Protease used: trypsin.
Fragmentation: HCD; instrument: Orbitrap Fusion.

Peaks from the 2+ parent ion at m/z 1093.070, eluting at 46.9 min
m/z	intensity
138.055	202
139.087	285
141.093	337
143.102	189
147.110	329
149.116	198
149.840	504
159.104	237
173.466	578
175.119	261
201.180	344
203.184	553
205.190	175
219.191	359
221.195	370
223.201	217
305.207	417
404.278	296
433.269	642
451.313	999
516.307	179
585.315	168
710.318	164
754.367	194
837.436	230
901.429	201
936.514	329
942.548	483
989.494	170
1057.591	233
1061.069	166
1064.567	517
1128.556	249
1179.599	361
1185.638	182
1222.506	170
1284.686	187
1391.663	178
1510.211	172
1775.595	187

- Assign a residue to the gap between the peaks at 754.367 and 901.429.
  Measured gap 147.062 versus residue mass 147.068: a match to phenylalanine (F).

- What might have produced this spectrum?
  1. [iTRAQ8plex]-QM[Oxidation]SSFVQN[Deamidated]GSTFVK[iTRAQ8plex]: almost certain

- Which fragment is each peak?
  451.313 y1 | 942.548 y6 | 1057.591 y7 | 1185.638 y8 | 1284.686 y9 | 433.269 b1 | 754.367 b4 | 901.429 b5 | 1128.556 b7 | 516.307 b2-CH4SO | 837.436 b5-CH4SO | 1061.069 precursor-CH4SO++

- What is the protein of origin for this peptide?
  Glycogen debranching enzyme (A0A8D2C351), residues 1034 to 1047; number of other genes with the same peptide: 37.

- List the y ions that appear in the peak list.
  y1, y6, y7, y8 and y9.

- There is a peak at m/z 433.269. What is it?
  The ion b1 gives the peak at m/z 433.269; it corresponds to the first residue (Q), charge 1+.

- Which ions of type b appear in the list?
  b1, b4, b5 and b7.